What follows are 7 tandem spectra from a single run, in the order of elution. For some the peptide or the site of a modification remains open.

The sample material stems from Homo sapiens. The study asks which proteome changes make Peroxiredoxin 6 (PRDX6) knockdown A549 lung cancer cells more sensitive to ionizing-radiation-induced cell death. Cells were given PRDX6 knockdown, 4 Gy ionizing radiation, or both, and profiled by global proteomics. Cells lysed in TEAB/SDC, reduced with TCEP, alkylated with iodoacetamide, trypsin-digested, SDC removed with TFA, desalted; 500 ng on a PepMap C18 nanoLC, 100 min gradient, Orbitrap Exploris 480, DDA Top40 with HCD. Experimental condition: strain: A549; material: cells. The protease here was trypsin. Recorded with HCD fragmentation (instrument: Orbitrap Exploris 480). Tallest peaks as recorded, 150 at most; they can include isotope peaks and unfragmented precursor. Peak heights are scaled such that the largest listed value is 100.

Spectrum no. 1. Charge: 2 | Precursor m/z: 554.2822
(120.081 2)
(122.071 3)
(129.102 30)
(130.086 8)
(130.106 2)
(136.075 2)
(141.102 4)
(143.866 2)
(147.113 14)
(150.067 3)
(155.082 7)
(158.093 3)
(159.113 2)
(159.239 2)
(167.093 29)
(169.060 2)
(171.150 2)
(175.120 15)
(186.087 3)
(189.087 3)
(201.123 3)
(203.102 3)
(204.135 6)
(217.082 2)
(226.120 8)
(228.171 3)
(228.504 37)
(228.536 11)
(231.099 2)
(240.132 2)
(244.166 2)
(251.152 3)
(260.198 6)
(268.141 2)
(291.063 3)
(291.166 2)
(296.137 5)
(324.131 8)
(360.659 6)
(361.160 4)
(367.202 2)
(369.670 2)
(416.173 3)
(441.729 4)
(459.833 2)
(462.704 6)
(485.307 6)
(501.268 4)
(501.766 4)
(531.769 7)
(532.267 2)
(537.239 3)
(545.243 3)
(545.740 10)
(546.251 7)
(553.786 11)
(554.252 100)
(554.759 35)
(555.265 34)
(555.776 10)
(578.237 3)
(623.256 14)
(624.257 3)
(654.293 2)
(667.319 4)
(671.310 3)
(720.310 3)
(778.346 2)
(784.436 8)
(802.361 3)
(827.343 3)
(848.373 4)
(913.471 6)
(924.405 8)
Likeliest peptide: H(+57.02)EANNPQLK [weak, 50%]; else (+57.02)-HEANNPQLK [weak, 40%]; else anything else [very weak, 10%]
The peaks do not settle the modification site.
Fragment matches (first sequence):
129.102: y1-H2O
167.093: a1
623.256: b5
147.113: y1
130.086: y1-NH3
324.131: b2
784.436: y7
913.471: y8
260.198: y2
360.659: b6(2+)
485.307: y4
296.137: a2
848.373: b7
361.160: b6(2+) M+1
624.257: b5 M+1
720.310: b6
416.173: b7-NH3(2+)
130.106: y1-H2O M+1

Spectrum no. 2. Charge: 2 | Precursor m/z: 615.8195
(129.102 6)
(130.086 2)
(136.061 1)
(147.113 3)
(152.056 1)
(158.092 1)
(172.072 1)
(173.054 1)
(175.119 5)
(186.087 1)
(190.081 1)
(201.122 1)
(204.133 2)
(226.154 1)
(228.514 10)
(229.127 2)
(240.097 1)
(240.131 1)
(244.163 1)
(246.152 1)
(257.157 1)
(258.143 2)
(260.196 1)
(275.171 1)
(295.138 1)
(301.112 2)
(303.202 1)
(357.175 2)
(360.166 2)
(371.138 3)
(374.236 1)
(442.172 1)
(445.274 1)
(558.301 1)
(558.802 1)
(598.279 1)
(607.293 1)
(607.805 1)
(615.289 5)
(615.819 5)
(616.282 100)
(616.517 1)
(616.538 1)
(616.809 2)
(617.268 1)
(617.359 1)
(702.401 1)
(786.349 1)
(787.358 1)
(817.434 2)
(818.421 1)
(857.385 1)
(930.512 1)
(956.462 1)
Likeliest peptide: N(+0.98)GQIDKEAVQK [very strong, 98%]
Fragment matches:
129.102: y1-H2O
615.819: parent(2+)
147.113: y1
357.175: internal QID
301.112: b3
817.434: y7
258.143: y2-NH3
130.086: y1-NH3
857.385: b8
374.236: y3
275.171: y2
930.512: y8
607.293: parent-NH3(2+)
956.462: b9
257.157: y2-H2O
173.054: b2
702.401: y6
786.349: b7
558.301: y10(2+)
445.274: y4
787.358: b7 M+1

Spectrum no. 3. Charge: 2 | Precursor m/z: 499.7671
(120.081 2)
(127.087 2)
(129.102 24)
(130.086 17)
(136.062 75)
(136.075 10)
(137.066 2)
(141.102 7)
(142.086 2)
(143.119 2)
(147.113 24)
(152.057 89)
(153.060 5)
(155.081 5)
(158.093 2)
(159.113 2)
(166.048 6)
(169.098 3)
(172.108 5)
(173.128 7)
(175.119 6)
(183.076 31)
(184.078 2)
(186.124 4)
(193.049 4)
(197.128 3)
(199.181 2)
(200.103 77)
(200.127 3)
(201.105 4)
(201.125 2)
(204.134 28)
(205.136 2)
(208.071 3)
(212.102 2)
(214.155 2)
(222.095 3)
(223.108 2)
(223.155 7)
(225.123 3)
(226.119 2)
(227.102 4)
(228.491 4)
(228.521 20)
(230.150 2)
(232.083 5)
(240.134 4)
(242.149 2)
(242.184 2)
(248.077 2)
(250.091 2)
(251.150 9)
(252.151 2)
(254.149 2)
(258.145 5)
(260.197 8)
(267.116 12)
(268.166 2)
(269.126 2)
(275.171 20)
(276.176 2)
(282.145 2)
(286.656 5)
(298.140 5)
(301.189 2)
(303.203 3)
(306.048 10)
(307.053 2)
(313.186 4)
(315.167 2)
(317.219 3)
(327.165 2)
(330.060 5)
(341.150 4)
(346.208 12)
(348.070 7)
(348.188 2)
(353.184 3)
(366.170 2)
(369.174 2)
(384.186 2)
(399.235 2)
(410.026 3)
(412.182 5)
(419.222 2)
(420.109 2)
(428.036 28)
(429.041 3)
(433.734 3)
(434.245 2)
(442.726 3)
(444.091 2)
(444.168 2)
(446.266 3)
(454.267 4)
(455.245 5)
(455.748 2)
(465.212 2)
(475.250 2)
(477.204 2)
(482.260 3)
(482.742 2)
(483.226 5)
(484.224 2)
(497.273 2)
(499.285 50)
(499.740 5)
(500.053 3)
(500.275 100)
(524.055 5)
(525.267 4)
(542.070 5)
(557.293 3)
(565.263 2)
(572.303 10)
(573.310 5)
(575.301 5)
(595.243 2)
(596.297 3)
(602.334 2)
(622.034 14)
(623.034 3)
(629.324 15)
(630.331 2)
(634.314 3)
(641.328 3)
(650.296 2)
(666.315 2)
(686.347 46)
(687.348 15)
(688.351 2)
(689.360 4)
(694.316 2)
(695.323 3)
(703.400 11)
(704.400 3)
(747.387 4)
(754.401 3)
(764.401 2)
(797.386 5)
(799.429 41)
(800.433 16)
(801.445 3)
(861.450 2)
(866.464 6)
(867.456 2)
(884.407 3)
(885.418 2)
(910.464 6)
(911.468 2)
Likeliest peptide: none found

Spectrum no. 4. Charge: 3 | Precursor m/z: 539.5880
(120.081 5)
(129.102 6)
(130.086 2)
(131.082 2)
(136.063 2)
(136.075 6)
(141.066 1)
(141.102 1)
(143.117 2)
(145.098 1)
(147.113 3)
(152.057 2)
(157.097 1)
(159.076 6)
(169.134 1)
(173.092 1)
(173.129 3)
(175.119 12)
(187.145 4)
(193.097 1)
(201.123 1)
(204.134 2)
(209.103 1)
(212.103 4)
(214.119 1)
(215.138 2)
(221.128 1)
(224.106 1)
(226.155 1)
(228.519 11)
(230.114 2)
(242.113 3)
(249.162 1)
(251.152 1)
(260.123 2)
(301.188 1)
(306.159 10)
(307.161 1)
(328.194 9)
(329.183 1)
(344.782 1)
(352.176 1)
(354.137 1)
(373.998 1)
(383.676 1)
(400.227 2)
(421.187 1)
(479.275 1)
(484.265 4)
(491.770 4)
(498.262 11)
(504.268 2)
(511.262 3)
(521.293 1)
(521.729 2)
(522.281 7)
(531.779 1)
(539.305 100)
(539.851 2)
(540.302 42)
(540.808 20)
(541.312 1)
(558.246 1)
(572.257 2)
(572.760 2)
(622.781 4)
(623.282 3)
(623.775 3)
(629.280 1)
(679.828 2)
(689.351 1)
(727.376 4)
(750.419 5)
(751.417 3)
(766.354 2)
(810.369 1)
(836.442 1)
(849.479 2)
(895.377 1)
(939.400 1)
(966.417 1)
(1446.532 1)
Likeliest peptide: TGTITTFEHAHN(+0.98)MR [very strong, 99%]
Fragment matches:
175.119: y1
306.159: y2
159.076: b2
120.081: immonium F
622.781: y10(2+)
623.282: y10(2+) M+1
242.113: b3-H2O
521.729: y8(2+)
766.354: y6
131.082: a2
572.257: y9(2+)
260.123: b3
572.760: y9(2+) M+1
629.280: y5
895.377: y7
421.187: y3
558.246: y4
307.161: y2 M+1
141.066: b2-H2O
383.676: y6(2+)

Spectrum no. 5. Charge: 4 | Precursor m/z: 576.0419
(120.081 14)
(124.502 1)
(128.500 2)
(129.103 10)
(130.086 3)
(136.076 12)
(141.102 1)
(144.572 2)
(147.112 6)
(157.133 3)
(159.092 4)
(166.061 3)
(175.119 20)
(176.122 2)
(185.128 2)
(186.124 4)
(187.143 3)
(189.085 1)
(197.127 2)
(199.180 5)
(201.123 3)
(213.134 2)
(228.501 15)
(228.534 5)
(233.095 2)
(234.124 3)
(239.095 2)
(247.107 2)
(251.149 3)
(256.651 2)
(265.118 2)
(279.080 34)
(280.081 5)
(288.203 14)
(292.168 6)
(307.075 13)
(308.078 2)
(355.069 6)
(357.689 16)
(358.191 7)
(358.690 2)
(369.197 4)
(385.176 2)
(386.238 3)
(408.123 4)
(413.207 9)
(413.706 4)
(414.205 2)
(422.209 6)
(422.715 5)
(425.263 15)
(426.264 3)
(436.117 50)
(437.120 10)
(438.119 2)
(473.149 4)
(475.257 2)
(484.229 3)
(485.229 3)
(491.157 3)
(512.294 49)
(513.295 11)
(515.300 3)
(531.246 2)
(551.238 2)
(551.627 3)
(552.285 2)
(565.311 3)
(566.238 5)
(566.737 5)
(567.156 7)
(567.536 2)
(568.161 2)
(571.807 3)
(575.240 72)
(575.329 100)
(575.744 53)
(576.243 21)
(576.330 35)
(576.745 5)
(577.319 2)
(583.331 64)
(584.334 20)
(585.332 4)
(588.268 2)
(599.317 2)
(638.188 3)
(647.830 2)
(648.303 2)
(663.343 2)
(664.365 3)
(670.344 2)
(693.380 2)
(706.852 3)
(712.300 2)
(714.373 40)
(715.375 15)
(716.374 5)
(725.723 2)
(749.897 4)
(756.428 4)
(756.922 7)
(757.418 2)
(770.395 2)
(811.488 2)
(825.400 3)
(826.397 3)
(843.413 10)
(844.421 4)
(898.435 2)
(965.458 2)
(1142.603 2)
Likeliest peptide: EGVHGGLINKKC(+57.02)YEMASHLR isolated at M+2 [moderate, 75%]; else EGVHGGLIN(+0.98)KKC(+57.02)YEMASHLR isolated at M+1 [very weak, 15%]
The 1 Da shift has two readings: isotope or deamidation.
Fragment matches (first sequence):
583.331: y5
512.294: y4
714.373: y6
175.119: y1
584.334: y5 M+1
357.689: y6(2+)
715.375: y6 M+1
425.263: y3
288.203: y2
136.076: immonium Y
513.295: y4 M+1
843.413: y7
413.207: y7-H2O(2+)
358.191: y6(2+) M+1
292.168: y5(2+)
422.209: y7(2+)
716.374: y6 M+2
422.715: y7(2+) M+1
585.332: y5 M+2
844.421: y7 M+1
413.706: y7-H2O(2+) M+1
426.264: y3 M+1
251.149: internal HL
256.651: y4(2+)
358.690: y6(2+) M+2
213.134: y3(2+)
414.205: y7-H2O(2+) M+2
176.122: y1 M+1

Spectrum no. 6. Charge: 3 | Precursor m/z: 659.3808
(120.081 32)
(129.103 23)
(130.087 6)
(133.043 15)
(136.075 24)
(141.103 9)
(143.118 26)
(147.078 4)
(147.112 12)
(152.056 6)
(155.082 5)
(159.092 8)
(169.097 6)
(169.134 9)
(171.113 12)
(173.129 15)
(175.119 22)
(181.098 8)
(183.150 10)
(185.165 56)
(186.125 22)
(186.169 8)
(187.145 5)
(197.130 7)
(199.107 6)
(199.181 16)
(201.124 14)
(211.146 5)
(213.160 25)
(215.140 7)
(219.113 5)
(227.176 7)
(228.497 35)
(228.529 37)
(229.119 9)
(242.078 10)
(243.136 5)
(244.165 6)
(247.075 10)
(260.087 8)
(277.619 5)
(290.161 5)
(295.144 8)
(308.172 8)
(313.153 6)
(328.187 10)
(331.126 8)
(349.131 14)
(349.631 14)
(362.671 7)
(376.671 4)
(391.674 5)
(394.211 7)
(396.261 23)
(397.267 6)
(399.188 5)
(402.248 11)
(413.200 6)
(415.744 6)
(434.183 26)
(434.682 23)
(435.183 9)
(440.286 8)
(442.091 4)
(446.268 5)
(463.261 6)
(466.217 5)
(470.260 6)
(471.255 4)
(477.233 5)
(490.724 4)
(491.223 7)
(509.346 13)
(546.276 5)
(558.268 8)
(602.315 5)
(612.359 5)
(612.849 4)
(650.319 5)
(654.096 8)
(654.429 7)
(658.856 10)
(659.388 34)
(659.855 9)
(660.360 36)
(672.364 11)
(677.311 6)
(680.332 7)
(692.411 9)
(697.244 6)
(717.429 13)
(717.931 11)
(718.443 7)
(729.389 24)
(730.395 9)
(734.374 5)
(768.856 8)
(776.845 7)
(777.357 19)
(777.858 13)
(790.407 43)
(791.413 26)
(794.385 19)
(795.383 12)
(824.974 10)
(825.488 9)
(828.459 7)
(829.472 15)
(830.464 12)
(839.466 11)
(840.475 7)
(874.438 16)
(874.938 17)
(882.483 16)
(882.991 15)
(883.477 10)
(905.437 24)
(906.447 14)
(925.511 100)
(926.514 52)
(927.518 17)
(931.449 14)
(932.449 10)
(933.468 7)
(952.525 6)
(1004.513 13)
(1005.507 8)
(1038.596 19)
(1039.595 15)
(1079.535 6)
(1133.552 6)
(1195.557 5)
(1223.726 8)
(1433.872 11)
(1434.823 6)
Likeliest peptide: VLDSGAPIK(+57.02)IPVGPETLGR [strong, 90%]
Fragment matches:
925.511: y9
185.165: a2
926.514: y9 M+1
213.160: b2
729.389: y7
396.261: internal PIK(+57.02)
175.119: y1
1038.596: y10
927.518: y9 M+2
882.483: y17(2+)
1039.595: y10 M+1
882.991: y17(2+) M+1
509.346: internal PIK(+57.02)I
717.429: y13(2+)
717.931: y13(2+) M+1
672.364: y6
1433.872: y13
328.187: b3
242.078: internal DSG-H2O
824.974: y16(2+)
730.395: y7 M+1
692.411: b14-H2O(2+)
331.126: internal DSGA
186.169: a2 M+1
1223.726: y11
260.087: internal DSG
828.459: y8
313.153: internal SGAP
463.261: y9(2+)
397.267: internal PIK(+57.02) M+1
446.268: y4
612.359: y11(2+)

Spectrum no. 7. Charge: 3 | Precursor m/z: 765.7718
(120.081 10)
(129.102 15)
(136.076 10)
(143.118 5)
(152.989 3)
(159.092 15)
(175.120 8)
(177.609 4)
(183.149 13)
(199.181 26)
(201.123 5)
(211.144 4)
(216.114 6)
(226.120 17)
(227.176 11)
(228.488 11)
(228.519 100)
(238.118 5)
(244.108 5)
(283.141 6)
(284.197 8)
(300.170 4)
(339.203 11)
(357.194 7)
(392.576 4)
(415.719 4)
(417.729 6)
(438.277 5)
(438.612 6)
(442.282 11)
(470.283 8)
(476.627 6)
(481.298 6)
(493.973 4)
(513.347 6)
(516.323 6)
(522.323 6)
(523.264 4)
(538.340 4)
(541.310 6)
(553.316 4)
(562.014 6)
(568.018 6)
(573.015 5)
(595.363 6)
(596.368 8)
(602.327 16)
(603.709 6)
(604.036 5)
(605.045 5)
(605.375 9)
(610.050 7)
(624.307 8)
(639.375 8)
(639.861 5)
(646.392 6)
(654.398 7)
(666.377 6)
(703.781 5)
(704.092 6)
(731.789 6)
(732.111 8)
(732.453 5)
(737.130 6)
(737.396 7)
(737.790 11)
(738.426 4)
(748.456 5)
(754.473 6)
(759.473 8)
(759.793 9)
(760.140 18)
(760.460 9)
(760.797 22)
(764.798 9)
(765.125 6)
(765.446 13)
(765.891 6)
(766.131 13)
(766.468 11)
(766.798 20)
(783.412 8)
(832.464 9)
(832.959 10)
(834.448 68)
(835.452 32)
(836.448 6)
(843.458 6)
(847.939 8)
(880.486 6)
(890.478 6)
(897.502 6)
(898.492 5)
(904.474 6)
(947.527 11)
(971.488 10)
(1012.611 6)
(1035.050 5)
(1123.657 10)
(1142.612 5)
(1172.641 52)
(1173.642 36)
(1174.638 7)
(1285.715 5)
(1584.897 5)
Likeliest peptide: LLGWIQNK(+57.02)LPQLPITNFSR [moderate, 70%]; else anything else [very weak, 30%]
Fragment matches:
834.448: y7
1172.641: y10
1173.642: y10 M+1
835.452: y7 M+1
199.181: a2
159.092: immonium W
227.176: b2
947.527: y8
339.203: internal LPQ
442.282: a4
120.081: immonium F
1123.657: b9
624.307: y5
470.283: b4
284.197: b3
175.120: y1
1174.638: y10 M+2
737.396: y6
357.194: internal LGW
541.310: internal IQNK(+57.02)
417.729: y7(2+)
666.377: b11-NH3(2+)
1285.715: y11
1584.897: y13
523.264: y4